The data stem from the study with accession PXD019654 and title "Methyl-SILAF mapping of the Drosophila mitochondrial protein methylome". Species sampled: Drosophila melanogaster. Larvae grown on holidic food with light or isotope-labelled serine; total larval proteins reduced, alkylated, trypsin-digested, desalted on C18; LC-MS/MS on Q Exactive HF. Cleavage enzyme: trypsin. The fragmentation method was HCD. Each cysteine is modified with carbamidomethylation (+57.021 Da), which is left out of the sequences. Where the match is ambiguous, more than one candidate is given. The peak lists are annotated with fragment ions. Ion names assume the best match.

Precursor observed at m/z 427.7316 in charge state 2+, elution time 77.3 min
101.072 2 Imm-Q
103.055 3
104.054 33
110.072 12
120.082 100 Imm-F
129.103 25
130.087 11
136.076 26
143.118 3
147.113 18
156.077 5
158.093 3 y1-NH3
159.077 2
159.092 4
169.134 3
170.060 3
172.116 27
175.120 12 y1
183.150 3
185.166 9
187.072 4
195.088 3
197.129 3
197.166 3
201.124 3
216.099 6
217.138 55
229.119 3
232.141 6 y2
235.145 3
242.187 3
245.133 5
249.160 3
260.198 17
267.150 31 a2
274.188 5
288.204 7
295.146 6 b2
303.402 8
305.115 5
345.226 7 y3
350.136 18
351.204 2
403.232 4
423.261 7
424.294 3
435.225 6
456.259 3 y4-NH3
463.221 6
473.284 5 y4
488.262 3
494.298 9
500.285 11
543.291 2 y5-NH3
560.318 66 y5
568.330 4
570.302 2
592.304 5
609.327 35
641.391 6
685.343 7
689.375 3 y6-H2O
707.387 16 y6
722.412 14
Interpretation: FFSQIGR, probability 99%
Calculated monoisotopic mass: 853.4446 Da
Explained intensity: 36%
Source protein: Protein NipSnap (Nipsnap, Q9VXK0)
Position in protein: 210-216
Precursor neutral mass: 853.449 Da
Specificity: one end was not made by the enzyme
Stretches of unproven order: none